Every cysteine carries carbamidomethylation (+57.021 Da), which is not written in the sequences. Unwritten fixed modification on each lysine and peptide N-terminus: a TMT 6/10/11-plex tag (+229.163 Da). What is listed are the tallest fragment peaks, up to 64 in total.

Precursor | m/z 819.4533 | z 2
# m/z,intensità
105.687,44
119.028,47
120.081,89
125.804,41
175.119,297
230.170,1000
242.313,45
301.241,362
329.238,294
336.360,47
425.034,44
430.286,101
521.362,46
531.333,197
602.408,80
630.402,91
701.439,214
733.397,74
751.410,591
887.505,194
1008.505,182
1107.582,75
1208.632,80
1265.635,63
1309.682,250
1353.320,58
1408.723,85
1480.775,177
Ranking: {"VTTVAADQSFTIR": 0.99}
Modified residues: only the fixed ones
Calculated mass: 1636.8987 Da
Precursor mass error: -4.1 ppm
Intensity explained: 86%
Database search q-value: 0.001
From protein: Ephrin type-A receptor 1 (EPHA1, P21709)
Protein positions: 145-157
Order not fixed by the main ion series: A6-D7, Q8-I12
Ions assigned: 175.119 (y1+); 751.410 (y6+); 1008.505 (y9+); 1107.582 (y10+); 1208.632 (y11+); 1309.682 (y12+); 329.238 (b1+); 430.286 (b2+); 531.333 (b3+); 630.402 (b4+); 701.439 (b5+); 887.505 (b7+); 733.397 (y6-H2O+); 301.241 (a1+); 602.408 (a4+); 120.081 (immonium F); 230.170 (whole tag)

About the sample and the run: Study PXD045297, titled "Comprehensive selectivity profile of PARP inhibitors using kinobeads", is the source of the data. The sample was obtained from Homo sapiens. Kinobeads competition pull-down with PARP inhibitors (olaparib, talazoparib, niraparib) in a lysate mix of human cell lines and placenta, in a 9-point dose-response with TMT quantification. The aim is to find kinase off-targets of each inhibitor. Protease for the digest: trypsin.